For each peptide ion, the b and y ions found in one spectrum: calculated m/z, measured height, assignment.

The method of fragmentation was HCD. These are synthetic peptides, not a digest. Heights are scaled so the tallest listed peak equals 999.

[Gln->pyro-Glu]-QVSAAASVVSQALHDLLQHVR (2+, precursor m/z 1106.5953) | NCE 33
-----
440.214 : 999 b5
511.251 : 659 b6
1416.771 : 519 y12
369.177 : 500 b4
1515.839 : 390 y13
1017.559 : 370 y8
765.473 : 310 y6
880.500 : 310 y7
1201.680 : 300 y10
175.119 : 270 y1
411.246 : 230 y3
598.283 : 210 b7
1130.643 : 210 y9
539.305 : 200 y4
708.889 : 180 y12^2
796.420 : 150 b9
851.473 : 150 y15^2
1329.739 : 150 y11
758.423 : 120 y13^2
1082.548 : 120 b12
652.389 : 110 y5
274.187 : 100 y2
886.992 : 100 y16^2
1701.939 : 100 y15
298.140 : 80 b3
807.957 : 70 y14^2
1447.718 : 70 b15
697.352 : 60 b8
922.510 : 50 y17^2
-----

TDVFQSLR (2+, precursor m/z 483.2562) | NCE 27
-----
650.362 : 999 y5
217.082 : 539 b2
749.430 : 519 y6
503.294 : 470 y4
316.150 : 260 b3
375.235 : 220 y3
175.119 : 110 y1
864.457 : 110 y7
325.685 : 50 y5^2
288.203 : 30 y2
463.219 : 20 b4
-----

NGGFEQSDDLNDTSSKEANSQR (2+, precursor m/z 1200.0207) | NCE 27
-----
1107.539 : 999 y10
1449.693 : 839 y13
575.290 : 669 y5
704.332 : 539 y6
1336.609 : 509 y12
1142.999 : 490 y21^2
835.322 : 440 b8
950.349 : 430 b9
1006.491 : 420 y9
947.922 : 380 y17^2
1564.720 : 370 y14
1222.566 : 360 y11
1766.779 : 340 y16
919.459 : 330 y8
1679.747 : 300 y15
832.427 : 290 y7
504.252 : 270 y4
1012.444 : 250 y18^2
175.119 : 240 y1
229.093 : 240 b3
633.263 : 240 b6
883.893 : 240 y16^2
1292.503 : 230 b12
1114.489 : 220 y20^2
505.204 : 200 b5
1085.978 : 190 y19^2
390.210 : 170 y3
1824.752 : 170 b17
-----

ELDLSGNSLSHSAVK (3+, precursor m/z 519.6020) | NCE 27
-----
543.781 : 999 y11^2
657.836 : 430 y13^2
500.265 : 390 y10^2
600.323 : 270 y12^2
628.341 : 110 y6
147.113 : 80 y1
828.457 : 50 y8
243.134 : 40 b2
471.754 : 40 y9^2
741.425 : 40 y7
404.250 : 30 y4
414.732 : 30 y8^2
714.378 : 30 y14^2
1086.554 : 30 y11
317.218 : 20 y3
358.161 : 20 b3
541.309 : 20 y5
999.522 : 20 y10
246.181 : 10 y2
615.298 : 10 b6
942.500 : 10 y9
-----

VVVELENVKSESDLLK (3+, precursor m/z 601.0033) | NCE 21
-----
801.933 : 999 y14^2
199.144 : 210 b2
752.399 : 180 y13^2
851.467 : 70 y15^2
687.877 : 60 y12^2
298.213 : 20 b3
631.335 : 20 y11^2
-----

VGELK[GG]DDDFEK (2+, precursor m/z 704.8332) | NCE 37
-----
768.305 : 999 y6
286.140 : 579 b3
1010.443 : 519 y7
157.097 : 460 b2
147.113 : 370 y1
653.278 : 370 y5
423.224 : 330 y3
538.251 : 310 y4
276.155 : 230 y2
1123.527 : 230 y8
1309.591 : 130 y10
562.267 : 100 y8^2
399.224 : 50 b4
505.725 : 50 y7^2
626.788 : 50 y9^2
1252.569 : 50 y9
641.362 : 30 b5
-----

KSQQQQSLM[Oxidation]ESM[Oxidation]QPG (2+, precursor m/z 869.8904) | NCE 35
-----
173.092 : 999 y2
928.485 : 230 b8
728.369 : 200 b6
1075.520 : 120 b9
1204.563 : 110 b10
600.310 : 100 b5
815.401 : 80 b7
646.301 : 70 b11^2
301.151 : 60 y3
344.193 : 60 b3
472.251 : 50 b4
538.264 : 50 b9^2
1291.595 : 50 b11
448.186 : 40 y4
602.785 : 40 b10^2
1566.689 : 30 b13
216.134 : 20 b2
408.204 : 20 b7^2
-----

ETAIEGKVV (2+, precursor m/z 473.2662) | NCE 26
-----
531.314 : 999 y5
402.271 : 599 y4
715.435 : 430 y7
644.398 : 370 y6
118.086 : 250 y1
302.135 : 210 b3
231.098 : 200 b2
322.703 : 190 y6^2
828.446 : 140 b8
217.155 : 120 y2
415.219 : 80 b4
345.250 : 60 y3
729.378 : 60 b7
358.221 : 50 y7^2
816.483 : 30 y8
414.727 : 20 b8^2
544.261 : 20 b5
365.193 : 10 b7^2
408.745 : 10 y8^2
-----

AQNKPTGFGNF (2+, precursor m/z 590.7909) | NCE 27
-----
981.479 : 999 y9
200.103 : 799 b2
739.341 : 589 y7
166.086 : 410 y1
844.431 : 400 b8
901.453 : 310 b9
1015.496 : 260 b10
280.129 : 240 y2
867.436 : 210 y8
314.146 : 170 b3
337.151 : 170 y3
508.251 : 160 b10^2
640.341 : 140 b6
697.363 : 130 b7
442.241 : 100 b4
451.230 : 60 b9^2
555.272 : 60 y10^2
422.719 : 50 b8^2
484.219 : 50 y4
541.241 : 40 y5
642.288 : 40 y6
539.294 : 20 b5
-----

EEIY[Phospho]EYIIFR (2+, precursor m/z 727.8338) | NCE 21
-----
598.791 : 999 y8^2
435.271 : 609 y3
1083.491 : 470 y7
322.187 : 460 y2
711.419 : 230 y5
548.355 : 220 y4
840.461 : 180 y6
259.092 : 140 b2
1196.575 : 120 y8
175.119 : 110 y1
1020.396 : 70 b7
372.177 : 60 b3
907.312 : 50 b6
542.249 : 20 y7^2
615.206 : 20 b4
663.312 : 20 y9^2
744.249 : 20 b5
1133.480 : 20 b8
-----

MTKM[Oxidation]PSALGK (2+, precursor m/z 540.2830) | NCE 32
-----
572.340 : 999 y6
424.239 : 619 y8^2
719.376 : 460 y7
204.134 : 360 y2
474.763 : 340 y9^2
361.190 : 240 b3
147.113 : 220 y1
847.471 : 200 y8
233.095 : 180 b2
948.518 : 120 y9
317.218 : 100 y3
388.255 : 80 y4
876.432 : 60 b8
763.348 : 40 b7
933.453 : 40 b9
-----

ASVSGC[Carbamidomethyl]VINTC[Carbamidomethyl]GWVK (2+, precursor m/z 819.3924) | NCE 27
-----
977.487 : 999 y8
864.403 : 879 y7
1380.640 : 519 y12
1293.608 : 509 y11
1076.556 : 490 y9
750.360 : 270 y6
1236.586 : 240 y10
345.177 : 180 b4
649.313 : 170 y5
147.113 : 140 y1
489.282 : 140 y4
690.824 : 140 y12^2
246.181 : 120 y2
740.358 : 120 y13^2
661.297 : 90 b7
562.229 : 80 b6
159.076 : 70 b2
258.145 : 70 b3
774.381 : 60 b8
432.261 : 50 y3
402.198 : 40 b5
618.797 : 40 y10^2
647.308 : 40 y11^2
1479.708 : 30 y13
989.472 : 20 b10
1206.524 : 20 b12
1491.672 : 20 b14
888.424 : 10 b9
-----